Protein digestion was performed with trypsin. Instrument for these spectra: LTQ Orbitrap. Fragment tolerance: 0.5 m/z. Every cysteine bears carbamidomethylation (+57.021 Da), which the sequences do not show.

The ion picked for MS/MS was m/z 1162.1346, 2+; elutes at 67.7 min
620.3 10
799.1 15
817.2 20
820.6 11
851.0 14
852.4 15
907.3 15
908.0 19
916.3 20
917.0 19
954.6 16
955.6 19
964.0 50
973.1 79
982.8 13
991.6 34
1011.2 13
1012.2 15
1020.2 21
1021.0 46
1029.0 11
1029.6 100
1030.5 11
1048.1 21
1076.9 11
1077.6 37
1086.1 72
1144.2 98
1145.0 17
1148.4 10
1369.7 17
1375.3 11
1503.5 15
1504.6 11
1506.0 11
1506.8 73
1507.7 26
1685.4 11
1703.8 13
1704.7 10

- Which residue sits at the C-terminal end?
  Lysine (K)

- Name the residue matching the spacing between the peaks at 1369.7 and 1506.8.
  The two peaks differ by 137.1; this matches histidine (H), residue mass 137.1.

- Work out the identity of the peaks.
  y5+ 620.3 | y7+ 820.6 | y12+ 1369.7 | y13+ 1506.8 | y18++ 991.6 | y19++ 1048.1 | b8+ 817.2 | b10+ 1011.2 | b11+ 1148.4 | b13+ 1375.3 | b14+ 1503.5 | b16+ 1703.8 | b16++ 852.4 | b17++ 916.3 | b18++ 973.1 | b19++ 1029.6 | b20++ 1086.1 | b8-H2O+ 799.1 | b14+ M+1 1504.6 | y13+ M+1 1507.7 | b16+ M+1 1704.7

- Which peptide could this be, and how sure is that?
  MPLATSTDHGHNLQTVQLLIK[Label:13C(6)]
Certainty: 99%

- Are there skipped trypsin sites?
  Missed sites: 0.

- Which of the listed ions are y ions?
  y5, y7, y12, y13, y18 and y19.